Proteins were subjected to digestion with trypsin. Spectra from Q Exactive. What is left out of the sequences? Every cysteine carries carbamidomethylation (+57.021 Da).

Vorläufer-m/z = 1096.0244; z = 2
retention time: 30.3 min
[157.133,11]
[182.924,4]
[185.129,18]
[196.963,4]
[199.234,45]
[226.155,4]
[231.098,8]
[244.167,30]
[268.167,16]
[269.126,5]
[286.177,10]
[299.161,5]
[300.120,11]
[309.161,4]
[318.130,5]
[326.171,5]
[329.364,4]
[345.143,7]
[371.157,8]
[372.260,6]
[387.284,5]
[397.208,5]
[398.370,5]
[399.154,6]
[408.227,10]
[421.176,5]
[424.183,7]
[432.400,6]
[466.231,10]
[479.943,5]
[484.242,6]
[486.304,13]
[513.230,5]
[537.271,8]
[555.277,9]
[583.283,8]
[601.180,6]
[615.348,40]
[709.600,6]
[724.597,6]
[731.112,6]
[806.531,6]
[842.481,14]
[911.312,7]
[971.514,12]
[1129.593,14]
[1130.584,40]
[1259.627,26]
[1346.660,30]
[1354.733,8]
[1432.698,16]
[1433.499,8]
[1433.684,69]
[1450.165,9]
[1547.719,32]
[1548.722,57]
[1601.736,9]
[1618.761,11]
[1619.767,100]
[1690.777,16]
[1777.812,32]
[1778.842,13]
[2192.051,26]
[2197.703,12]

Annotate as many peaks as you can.
244.17 = y2 +PK, 372.26 = y3 +K, 486.30 = y4 +N, 615.35 = y5 +E, 842.48 = y7 +NI, 971.51 = y8 +E, 1129.59 = y10 +SA, 1432.70 = y13 +SSE, 1547.72 = y14 +D, 1618.76 = y15 +A, 185.13 = b2 +AL, 286.18 = b3 +T, 226.16 = y2-H2O, 1601.74 = y15-NH3, 268.17 = b3-H2O, 397.21 = b4-H2O, 484.24 = b5-H2O, 555.28 = b6-H2O, 157.13 = a2, 300.12 = int(TES-H2O), 318.13 = int(TES), 345.14 = int(SAAD), 1548.72 = y14 13C

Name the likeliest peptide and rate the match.
ALTESAADSSESAENIENKPK
Match confidence: high, 99%

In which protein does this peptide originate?
Transcription termination factor Rho (rho, A0A0B7H1W5, Treponema phagedenis), residues 86 to 106.

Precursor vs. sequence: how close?
The expected m/z is 1096.0217, making the error +2.5 ppm.

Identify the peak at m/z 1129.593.
The peak at m/z 1129.593 is y10: the last 10 residues (SAENIENKPK), charge 1+.